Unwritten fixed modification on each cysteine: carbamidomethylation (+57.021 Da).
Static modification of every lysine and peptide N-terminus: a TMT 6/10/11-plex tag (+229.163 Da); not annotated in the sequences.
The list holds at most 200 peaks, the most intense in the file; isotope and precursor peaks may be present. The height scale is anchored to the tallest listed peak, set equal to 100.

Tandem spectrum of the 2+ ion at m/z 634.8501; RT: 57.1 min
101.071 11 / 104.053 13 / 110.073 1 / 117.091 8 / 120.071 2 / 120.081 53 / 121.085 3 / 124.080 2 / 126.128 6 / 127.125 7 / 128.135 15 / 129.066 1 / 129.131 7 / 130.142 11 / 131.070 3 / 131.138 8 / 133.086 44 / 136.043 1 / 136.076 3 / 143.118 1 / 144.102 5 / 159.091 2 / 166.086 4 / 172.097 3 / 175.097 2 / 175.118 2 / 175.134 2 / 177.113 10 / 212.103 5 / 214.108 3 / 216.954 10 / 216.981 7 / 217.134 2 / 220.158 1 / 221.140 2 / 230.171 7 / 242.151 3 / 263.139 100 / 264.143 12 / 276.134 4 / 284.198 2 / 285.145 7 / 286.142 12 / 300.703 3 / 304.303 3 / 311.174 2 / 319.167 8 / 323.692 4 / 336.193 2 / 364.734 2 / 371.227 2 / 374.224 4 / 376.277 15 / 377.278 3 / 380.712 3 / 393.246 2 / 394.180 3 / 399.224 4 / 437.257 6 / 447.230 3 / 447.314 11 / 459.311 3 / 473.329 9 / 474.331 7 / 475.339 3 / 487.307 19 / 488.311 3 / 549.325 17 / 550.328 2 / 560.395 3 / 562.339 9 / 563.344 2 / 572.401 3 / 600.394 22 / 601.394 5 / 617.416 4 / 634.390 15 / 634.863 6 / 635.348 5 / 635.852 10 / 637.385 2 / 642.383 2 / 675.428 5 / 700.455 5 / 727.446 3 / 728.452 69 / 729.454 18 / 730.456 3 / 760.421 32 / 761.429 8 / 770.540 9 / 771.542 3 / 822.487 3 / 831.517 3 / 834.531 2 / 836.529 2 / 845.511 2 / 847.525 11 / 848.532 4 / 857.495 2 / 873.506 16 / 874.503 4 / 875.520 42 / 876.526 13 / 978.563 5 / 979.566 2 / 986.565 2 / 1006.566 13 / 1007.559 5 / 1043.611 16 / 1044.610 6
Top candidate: GSILQFMPF
Assignment confidence: 99%
Next best: n/a
Molecular formula: C58[13C]4H94N11[15N]O14S | Precursor mass error: +1.5 ppm | Cleavages seen: 7 of 8 | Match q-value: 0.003 | Organism: Rattus norvegicus | Observed mass: 1267.686 Da | Order not fixed by the main ion series: G1-S2
Assignments: {"263.14": "y2", "728.45": "b5", "120.08": "imm F", "875.52": "b6", "600.39": "b4", "487.31": "b3", "729.45": "b5 iso1", "128.14": "reporter ion", "876.53": "b6 iso1", "1006.57": "b7", "104.05": "imm M", "264.14": "y2 iso1", "130.14": "reporter ion", "847.53": "a6", "101.07": "imm Q", "131.14": "reporter ion", "230.17": "whole tag", "129.13": "reporter ion", "127.13": "reporter ion", "126.13": "reporter ion", "700.46": "a5", "978.56": "a7", "601.39": "b4 iso1", "166.09": "y1", "848.53": "a6 iso1", "374.22": "b2", "276.13": "int QF", "459.31": "a3", "394.18": "y3", "488.31": "b3 iso1", "121.09": "imm F iso1", "572.40": "a4", "242.15": "int LQ", "730.46": "b5 iso2", "979.57": "a7 iso1"}

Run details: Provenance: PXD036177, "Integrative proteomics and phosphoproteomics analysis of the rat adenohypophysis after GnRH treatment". This one is from Rattus norvegicus. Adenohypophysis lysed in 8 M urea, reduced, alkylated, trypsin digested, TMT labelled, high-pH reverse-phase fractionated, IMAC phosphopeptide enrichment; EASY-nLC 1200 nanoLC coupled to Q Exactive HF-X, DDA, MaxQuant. The proteins underwent trypsin digestion. Fragmentation technique: HCD.